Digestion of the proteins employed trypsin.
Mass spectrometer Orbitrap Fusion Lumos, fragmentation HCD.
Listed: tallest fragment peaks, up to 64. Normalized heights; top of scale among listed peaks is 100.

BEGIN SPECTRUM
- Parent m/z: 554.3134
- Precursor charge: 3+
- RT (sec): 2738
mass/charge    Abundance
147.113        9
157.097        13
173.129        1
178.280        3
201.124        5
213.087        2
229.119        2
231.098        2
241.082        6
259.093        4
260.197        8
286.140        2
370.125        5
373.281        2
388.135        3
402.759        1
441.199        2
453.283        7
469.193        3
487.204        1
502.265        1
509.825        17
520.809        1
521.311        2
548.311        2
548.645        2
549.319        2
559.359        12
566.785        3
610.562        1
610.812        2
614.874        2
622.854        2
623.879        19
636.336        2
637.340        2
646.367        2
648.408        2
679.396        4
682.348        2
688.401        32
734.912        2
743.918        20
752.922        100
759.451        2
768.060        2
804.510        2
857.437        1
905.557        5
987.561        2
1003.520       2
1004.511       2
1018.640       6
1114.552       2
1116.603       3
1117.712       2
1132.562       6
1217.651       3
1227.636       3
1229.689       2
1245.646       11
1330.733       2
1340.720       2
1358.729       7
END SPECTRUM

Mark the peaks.
147.113 y1; 260.197 y2; 373.281 y3; 648.408 y5; 804.510 y6; 402.759 y6(2+); 905.557 y7; 453.283 y7(2+); 1018.640 y8; 509.825 y8(2+); 1117.712 y9; 559.359 y9(2+); 623.879 y10(2+); 688.401 y11(2+); 752.922 y12(2+); 157.097 b2; 286.140 b3; 614.874 y10-18(2+); 679.396 y11-18(2+); 743.918 y12-18(2+); 548.311 p-18(3+); 548.645 p-17(3+); 201.124 internal VE-28; 229.119 internal VE; 231.098 internal EE-28; 241.082 internal EE-18; 259.093 internal EE; 370.125 internal EEE-18; 388.135 internal EEE; 487.204 internal VEEE

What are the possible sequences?
GVEEEVLTRFQIIK [firm, 99%]

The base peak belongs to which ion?
Ion y12(2+) is the peak at m/z 752.922: the last 12 residues (EEEVLTRFQIIK), charge 2+.